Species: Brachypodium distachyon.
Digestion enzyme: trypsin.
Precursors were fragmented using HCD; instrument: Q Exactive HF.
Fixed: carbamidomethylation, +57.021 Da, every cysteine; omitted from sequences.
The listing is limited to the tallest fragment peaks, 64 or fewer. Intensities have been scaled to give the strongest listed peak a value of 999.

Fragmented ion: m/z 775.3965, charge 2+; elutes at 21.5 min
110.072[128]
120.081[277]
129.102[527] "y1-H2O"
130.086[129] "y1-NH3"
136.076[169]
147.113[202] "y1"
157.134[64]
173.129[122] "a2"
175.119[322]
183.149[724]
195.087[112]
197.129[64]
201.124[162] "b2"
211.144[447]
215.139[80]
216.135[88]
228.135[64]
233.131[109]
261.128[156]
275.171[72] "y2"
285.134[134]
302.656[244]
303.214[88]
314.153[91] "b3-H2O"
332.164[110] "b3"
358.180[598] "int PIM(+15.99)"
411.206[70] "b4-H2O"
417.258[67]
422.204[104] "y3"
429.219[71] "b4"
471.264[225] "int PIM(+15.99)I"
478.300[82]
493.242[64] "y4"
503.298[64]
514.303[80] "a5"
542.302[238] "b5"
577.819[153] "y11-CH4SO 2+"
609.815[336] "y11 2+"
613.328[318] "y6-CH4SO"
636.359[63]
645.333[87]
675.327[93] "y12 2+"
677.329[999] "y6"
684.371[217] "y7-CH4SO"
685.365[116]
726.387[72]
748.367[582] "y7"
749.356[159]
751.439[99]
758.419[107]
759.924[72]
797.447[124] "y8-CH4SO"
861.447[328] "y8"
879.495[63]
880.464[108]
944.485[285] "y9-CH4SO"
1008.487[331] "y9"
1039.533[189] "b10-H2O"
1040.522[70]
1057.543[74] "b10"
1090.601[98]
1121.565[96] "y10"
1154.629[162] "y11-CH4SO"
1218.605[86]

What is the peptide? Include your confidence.
LSMPIM(+15.99)IAPSAM(+15.99)QK
Confidence: 99%

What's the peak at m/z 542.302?
m/z 542.302 corresponds to b5, i.e. the first 5 residues (LSMPI), charge 1+.

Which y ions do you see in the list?
y1, y2, y3, y4, y6, y7, y8, y9, y10, y11 and y12.